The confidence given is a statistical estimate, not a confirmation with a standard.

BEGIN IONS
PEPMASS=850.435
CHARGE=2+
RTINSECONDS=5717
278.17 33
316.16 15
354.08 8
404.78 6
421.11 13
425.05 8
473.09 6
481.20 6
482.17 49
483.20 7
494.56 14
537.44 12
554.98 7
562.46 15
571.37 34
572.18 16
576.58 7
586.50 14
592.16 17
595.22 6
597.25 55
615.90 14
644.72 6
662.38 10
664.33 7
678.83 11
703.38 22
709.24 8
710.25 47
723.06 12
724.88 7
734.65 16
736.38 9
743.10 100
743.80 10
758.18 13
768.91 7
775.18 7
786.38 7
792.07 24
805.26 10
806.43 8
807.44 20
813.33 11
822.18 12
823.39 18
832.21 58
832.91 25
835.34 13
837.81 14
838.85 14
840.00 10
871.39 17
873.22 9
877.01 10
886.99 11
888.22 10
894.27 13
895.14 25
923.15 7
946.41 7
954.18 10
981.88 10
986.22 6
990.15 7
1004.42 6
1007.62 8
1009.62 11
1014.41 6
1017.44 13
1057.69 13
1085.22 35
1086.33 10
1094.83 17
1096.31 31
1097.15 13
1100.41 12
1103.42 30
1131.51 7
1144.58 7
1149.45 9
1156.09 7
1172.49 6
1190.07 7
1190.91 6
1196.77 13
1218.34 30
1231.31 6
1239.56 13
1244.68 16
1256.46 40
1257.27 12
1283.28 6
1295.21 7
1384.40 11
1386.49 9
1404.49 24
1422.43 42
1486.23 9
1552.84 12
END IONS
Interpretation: TLTQC[Carbamidomethyl]SWLLDGFPR[Label:13C(6)] - near certain
Mods: carbamidomethylation on C5 and a heavy SILAC label on R14
Molecular formula: C70[13C]6H116N20O22S
Monoisotopic mass: 1698.8495 Da
Matched intensity: 39%
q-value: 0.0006
Protein's organism: Mus musculus
Precursor neutral mass: 1698.855 Da
Assigned peaks: 278.17 is y_2; 425.05 is y_3; 482.17 is y_4; 597.25 is y_5; 710.25 is y_6; 823.39 is y_7; 1009.62 is y_8; 1096.31 is y_9; 1256.46 is y_10; 1384.40 is y_11; 743.10 is y_12 2+; 316.16 is b_3; 990.15 is b_8; 1103.42 is b_9; 1218.34 is b_10; 1422.43 is b_12; 805.26 is y_7-H2O; 1239.56 is y_10-NH3; 1404.49 is b_12-H2O; 483.20 is y_4 isotope; 1097.15 is y_9 isotope; 1257.27 is y_10 isotope

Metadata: The origin of the sample is Mus musculus. Sample conditions: strain: TtT/GF; material: cultured cells; silac mix: vehicle (light) and SB431542 TGFβ receptor I inhibitor (heavy); fraction: fraction 9. The peptides result from digestion with trypsin. The spectra were recorded on LTQ Orbitrap. Fragment masses are of low resolution, good to about 0.5 m/z.